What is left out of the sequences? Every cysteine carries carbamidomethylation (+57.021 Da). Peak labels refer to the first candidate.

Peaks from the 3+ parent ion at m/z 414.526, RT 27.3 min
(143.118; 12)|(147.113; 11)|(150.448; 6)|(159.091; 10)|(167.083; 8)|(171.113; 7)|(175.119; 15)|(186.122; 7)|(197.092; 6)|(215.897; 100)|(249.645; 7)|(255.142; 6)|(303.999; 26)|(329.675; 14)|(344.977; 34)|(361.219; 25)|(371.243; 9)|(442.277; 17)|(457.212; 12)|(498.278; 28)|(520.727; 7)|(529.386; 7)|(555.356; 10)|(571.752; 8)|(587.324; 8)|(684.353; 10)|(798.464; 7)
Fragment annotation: y1 = 175.119, y3 = 361.219, y4 = 498.278, y4^2+ = 249.645, y5 = 684.353, y7^2+ = 457.212, y9^2+ = 571.752, b2-NH3 = 197.092, a2 = 186.122, imm(W) = 159.091
Suggested sequence: VNDNDWHSVR (near certain)
Modifications: none | Formula: C52H76N18O18 | Theoretical neutral mass: 1240.5585 Da | Explained intensity: 31% | Bond coverage: 6 of 9 | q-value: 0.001 | From protein: Neurexin-3b (nrxn3b, A1XQY1) | Location: 773-782

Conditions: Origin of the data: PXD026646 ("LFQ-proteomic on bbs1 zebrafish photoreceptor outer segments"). The sample is from Danio rerio. The sample: material: photoreceptor outer segments (retina); genotype: bbs1 knockout; time: adult, 5 months; extract: sucrose gradient enriched outer segments. Digestion was done with trypsin. MS2 spectra: HCD, acquired on Q Exactive HF.